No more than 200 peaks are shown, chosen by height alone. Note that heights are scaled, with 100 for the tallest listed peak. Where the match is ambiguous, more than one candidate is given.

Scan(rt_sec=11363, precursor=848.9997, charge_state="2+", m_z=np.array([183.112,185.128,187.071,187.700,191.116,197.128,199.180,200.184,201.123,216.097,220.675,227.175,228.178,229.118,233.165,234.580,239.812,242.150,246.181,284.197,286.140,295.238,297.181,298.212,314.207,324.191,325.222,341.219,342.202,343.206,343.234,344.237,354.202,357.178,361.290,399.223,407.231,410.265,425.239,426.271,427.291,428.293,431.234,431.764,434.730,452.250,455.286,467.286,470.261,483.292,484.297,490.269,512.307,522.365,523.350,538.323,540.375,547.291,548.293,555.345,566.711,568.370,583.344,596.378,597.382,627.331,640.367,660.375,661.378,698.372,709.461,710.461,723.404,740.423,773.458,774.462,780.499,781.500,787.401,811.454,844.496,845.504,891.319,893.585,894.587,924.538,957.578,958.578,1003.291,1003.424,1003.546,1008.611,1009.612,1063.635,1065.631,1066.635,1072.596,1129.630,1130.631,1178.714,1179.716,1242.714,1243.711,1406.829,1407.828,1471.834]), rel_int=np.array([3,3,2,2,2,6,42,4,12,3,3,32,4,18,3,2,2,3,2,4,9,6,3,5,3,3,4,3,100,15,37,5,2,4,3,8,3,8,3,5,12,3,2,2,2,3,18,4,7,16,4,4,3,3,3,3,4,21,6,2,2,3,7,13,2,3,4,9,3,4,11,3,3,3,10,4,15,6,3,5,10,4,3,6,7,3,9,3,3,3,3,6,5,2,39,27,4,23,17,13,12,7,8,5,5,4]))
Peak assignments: 246.181 = y2 | 343.234 = y3 | 490.269 = y4 | 547.291 = y5 | 660.375 = y6 | 773.458 = y7 | 844.496 = y8 | 957.578 = y9 | 1129.630 = y11 | 1242.714 = y12 | 227.175 = b2 | 342.202 = b3 | 455.286 = b4 | 568.370 = b5 | 740.423 = b7 | 924.538 = b9 | 325.222 = y3-H2O | 426.271 = y4-CH4SO | 483.292 = y5-CH4SO | 596.378 = y6-CH4SO | 709.461 = y7-CH4SO | 780.499 = y8-CH4SO | 893.585 = y9-CH4SO | 1008.611 = y10-CH4SO | 1065.631 = y11-CH4SO | 1178.714 = y12-CH4SO | 1406.829 = y14-CH4SO | 324.191 = b3-H2O | 199.180 = a2 | 314.207 = a3 | 427.291 = a4 | 540.375 = a5 | 185.128 = internal-LA | 197.128 = internal-PV | 201.123 = internal-LD-CO | 229.118 = internal-LD | 284.197 = internal-LLG | 286.140 = internal-LGD | 298.212 = internal-LAL | 357.178 = internal-GDLA | 399.223 = internal-DLLG | 431.234 = internal-LLGM[+15.9949] | 200.184 = a2 iso1 | 228.178 = b2 iso1 | 343.206 = b3 iso1 | 344.237 = y3 iso1 | 428.293 = a4 iso1 | 484.297 = y5-CH4SO iso1 | 548.293 = y5 iso1 | 597.382 = y6-CH4SO iso1 | 661.378 = y6 iso1 | 710.461 = y7-CH4SO iso1 | 774.462 = y7 iso1 | 781.500 = y8-CH4SO iso1 | 845.504 = y8 iso1 | 958.578 = y9 iso1 | 1009.612 = y10-CH4SO iso1 | 1066.635 = y11-CH4SO iso1 | 1130.631 = y11 iso1 | 1179.716 = y12-CH4SO iso1 | 1243.711 = y12 iso1 | 1407.828 = y14-CH4SO iso1
Best candidate: LLDLLGDLALLGM[+15.9949]PVK, 99%
Mods: oxidation on M13 | Elemental formula: C78H137N17O22S | Error: +0.2 ppm | Intensity explained: 83% | Bond coverage: 12 of 15 | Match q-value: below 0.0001 | Protein match: Bifunctional enzyme LpxC/FabZ (lpxC/fabZ, Q8KBX0) | Protein positions: 266-281 | Organism: Chlorobaculum tepidum | Observed mass: 1695.985 Da | Residues the ladder does not order: G6-D7, V15-K16

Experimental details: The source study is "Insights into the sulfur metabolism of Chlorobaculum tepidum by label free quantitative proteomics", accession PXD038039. The sample is from Chlorobaculum tepidum TLS. Conditions of this sample: material: whole cell lysate; time: 20 hours post incubation. Digestion enzyme: trypsin. Fragmentation | HCD.